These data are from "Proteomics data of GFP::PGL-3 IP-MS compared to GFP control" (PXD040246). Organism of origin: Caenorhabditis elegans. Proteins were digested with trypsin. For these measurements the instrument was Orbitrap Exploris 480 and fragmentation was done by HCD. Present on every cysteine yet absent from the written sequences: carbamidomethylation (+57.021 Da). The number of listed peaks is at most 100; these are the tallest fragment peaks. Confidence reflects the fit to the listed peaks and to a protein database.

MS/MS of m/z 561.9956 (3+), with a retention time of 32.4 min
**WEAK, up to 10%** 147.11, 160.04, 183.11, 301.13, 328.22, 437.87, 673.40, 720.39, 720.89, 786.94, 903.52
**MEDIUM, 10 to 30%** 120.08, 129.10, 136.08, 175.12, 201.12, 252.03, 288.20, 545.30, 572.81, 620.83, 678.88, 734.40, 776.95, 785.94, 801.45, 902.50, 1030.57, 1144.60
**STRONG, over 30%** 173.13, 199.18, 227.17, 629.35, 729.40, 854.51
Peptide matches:
- LLTVINQTQKQELR - 0.99
Modified residues: none
Molecular formula: C73H130N22O23
Calculated mass: 1682.9679 Da
Precursor mass error: -1.7 ppm
Cleavages seen: 12 of 13
From protein: Large ribosomal subunit protein uL29 (rpl-35, P34662)
Location: 57-70
Species: Caenorhabditis elegans
Annotation: 175.12 y1 +R | 288.20 y2 +L | 545.30 y4 +QE | 673.40 y5 +K | 801.45 y6 +Q | 902.50 y7 +T | 1030.57 y8 +Q | 1144.60 y9 +N | 572.81 y9++ | 629.35 y10++ +I | 678.88 y11++ +V | 729.40 y12++ +T | 785.94 y13++ +L | 227.17 b2 +LL | 328.22 b3 +T | 620.83 y10-NH3++ | 720.89 y12-NH3++ | 776.95 y13-H2O++ | 199.18 a2 | 173.13 internal TV-CO | 183.11 internal TV-H2O | 201.12 internal TV